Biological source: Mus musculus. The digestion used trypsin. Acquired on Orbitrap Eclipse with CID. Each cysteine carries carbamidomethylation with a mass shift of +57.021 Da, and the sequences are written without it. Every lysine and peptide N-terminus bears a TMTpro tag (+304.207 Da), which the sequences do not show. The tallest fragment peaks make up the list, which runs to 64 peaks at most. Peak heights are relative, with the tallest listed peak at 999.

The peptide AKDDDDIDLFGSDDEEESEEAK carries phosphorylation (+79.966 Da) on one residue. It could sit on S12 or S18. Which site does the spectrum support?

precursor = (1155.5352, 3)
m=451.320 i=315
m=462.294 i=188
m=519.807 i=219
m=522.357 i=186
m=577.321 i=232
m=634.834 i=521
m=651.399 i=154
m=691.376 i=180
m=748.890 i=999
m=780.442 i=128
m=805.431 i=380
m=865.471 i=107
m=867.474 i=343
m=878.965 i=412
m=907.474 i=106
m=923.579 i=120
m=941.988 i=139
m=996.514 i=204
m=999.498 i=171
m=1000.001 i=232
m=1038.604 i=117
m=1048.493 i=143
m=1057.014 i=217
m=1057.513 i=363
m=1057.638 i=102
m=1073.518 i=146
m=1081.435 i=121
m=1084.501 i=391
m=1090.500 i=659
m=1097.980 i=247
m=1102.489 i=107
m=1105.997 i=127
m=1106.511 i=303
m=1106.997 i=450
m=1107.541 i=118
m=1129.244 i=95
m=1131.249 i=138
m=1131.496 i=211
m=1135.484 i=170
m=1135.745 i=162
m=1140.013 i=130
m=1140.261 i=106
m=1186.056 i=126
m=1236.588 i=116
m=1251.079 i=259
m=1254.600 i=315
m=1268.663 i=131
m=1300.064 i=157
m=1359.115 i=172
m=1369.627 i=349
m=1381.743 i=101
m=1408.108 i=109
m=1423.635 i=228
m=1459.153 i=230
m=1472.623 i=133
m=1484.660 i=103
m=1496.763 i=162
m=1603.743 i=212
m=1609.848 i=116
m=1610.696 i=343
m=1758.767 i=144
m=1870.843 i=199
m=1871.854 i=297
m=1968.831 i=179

y5 at 867.474, y8 at 1254.600 and y9 at 1369.627 will fit S12 but will not fit S18. The site is S12, that is, AKDDDDIDLFGS(+79.97)DDEEESEEAK.

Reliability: 0.98
Marked peaks: y1 = 451.32, y2 = 522.36, y3 = 651.40, y4 = 780.44, y5 = 867.47, y6 = 996.51, y8 = 1254.60, y9 = 1369.63, y10 = 1484.66, y14 = 1968.83, b3 = 923.58, b3^2 = 462.29, b4 = 1038.60, b4^2 = 519.81, b5^2 = 577.32, b6 = 1268.66, b6^2 = 634.83, b7 = 1381.74, b7^2 = 691.38, b8 = 1496.76, b8^2 = 748.89, b9 = 1609.85, b9^2 = 805.43, b10^2 = 878.97, b11^2 = 907.47, b13^2 = 1048.49, b14^2 = 1106.00, y7-18 = 1107.54, y8-18 = 1236.59, y12-98 = 1610.70, y14-98 = 1870.84, b12-98^2 = 941.99, b13-98^2 = 999.50, b14-98^2 = 1057.01, b16-98^2 = 1186.06, b13-98^2 M+1 = 1000.00, b14-98^2 M+1 = 1057.51, y14-98 M+1 = 1871.85